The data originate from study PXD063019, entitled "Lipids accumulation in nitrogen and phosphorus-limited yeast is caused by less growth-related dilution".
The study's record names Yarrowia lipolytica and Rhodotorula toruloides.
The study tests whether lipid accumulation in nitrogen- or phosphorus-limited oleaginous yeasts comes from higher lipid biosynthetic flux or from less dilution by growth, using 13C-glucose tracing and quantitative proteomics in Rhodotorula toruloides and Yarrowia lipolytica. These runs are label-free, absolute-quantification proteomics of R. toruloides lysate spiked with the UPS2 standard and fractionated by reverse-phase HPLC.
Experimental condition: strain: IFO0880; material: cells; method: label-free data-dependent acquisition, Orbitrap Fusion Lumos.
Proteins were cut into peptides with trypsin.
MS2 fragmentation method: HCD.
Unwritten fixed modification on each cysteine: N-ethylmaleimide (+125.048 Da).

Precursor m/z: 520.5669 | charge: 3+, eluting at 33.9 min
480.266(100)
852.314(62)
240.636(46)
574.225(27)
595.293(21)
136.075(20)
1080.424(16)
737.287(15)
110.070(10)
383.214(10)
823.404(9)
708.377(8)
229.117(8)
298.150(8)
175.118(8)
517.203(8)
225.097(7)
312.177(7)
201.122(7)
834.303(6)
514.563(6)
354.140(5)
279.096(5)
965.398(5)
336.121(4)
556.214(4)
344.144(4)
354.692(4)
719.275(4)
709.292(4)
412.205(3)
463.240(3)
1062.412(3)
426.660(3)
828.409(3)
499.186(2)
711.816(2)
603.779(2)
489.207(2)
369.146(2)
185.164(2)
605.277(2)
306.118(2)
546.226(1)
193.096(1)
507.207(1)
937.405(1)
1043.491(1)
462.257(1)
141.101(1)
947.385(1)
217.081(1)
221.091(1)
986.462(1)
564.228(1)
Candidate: HSEYGYDLDPAHR
Conf.: 99%
Next best: -
Formula: C68H94N20O23
Precursor error: -0.8 ppm
Explained intensity: 98%
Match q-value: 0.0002
Observed mass: 1558.679 Da
Ion assignments:
110.07  immonium H
136.08  immonium Y
175.12  y1
193.10  internal-YG-CO
201.12  internal-DL-CO
217.08  internal-SE
221.09  internal-YG
225.10  b2
229.12  internal-DL
240.64  y4(2+)
279.10  internal-YD
298.15  y5(2+)
312.18  y2
336.12  internal-GYD
344.14  internal-DLD
354.14  b3
354.69  y6(2+)
369.15  b6(2+)
383.21  y3
412.21  y7(2+)
426.66  b7(2+)
462.26  y4-H2O
463.24  y4-NH3
480.27  y4
489.21  a4
507.21  internal-YDLD
514.56  parent-H2O(3+)
517.20  b4
546.23  a5
556.21  b5-H2O
574.23  b5
595.29  y5
603.78  y10(2+)
708.38  y6
709.29  a6
711.82  y12(2+)
719.28  b6-H2O
737.29  b6
823.40  y7
834.30  b7-H2O
852.31  b7
937.41  a8
947.39  b8-H2O
965.40  b8
986.46  y8
1043.49  y9
1062.41  b9-H2O
1080.42  b9